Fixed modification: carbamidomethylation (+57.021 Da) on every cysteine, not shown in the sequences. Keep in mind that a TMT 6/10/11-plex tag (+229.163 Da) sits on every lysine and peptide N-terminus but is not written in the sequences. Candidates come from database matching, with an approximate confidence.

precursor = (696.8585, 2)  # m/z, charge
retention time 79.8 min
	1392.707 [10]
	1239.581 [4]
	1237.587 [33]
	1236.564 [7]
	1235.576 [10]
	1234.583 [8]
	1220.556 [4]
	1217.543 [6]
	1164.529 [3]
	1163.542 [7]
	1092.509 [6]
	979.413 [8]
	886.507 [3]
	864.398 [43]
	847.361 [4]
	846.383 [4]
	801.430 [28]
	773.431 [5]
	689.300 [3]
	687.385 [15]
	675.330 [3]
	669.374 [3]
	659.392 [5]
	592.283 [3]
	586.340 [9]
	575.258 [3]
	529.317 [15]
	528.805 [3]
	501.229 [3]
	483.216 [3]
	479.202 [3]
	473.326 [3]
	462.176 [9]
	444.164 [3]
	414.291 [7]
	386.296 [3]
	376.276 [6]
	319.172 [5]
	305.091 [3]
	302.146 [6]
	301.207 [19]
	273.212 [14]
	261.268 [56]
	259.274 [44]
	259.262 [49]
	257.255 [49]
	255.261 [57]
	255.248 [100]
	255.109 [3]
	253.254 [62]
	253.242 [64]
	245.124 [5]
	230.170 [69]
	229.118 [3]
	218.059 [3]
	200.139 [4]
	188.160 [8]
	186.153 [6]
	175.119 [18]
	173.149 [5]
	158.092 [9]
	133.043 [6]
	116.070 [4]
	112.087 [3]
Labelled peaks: 175.119 y1, 319.172 y3, 479.202 y4, 592.283 y5, 864.398 y8, 1092.509 y10, 301.207 b1, 414.291 b2, 529.317 b3, 586.340 b4, 687.385 b5, 801.430 b6, 158.092 y1-NH3, 245.124 y2-NH3, 302.146 y3-NH3, 462.176 y4-NH3, 575.258 y5-NH3, 689.300 y6-NH3, 846.383 y8-H2O, 669.374 b5-H2O, 273.212 a1, 386.296 a2, 659.392 a5, 773.431 a6, 1392.707 prec, 305.091 CGS internal, 112.087 Imm-R-NH3, 133.043 Imm-C(cam), 230.170 intact tag
Top hit: ALDGTNLCGSR
Confidence in the match: 0.99
Not ruled out: none
Chemical formula: C53[13C]4H98N17[15N]O20S | Intensity explained: 34% | Protein match: Splicing factor, arginine/serine-rich 7 (MGAL_10B074313, A0A8B6DCD8) | Protein positions: 79-89 | Taxon: Mytilus galloprovincialis | Neutral mass: 1391.702 Da

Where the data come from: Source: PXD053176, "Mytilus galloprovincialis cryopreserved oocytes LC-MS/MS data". Organism(s): Mytilus galloprovincialis. Sample conditions: material: oocytes; multiplexed conditions: seawater control, DMSO 1.5 M, ethylene glycol 1.5 M, each cryoprotectant with flash freezing or monitored slow freezing; fraction: 3. Proteolysis was carried out with trypsin. Spectra from LTQ Orbitrap Elite.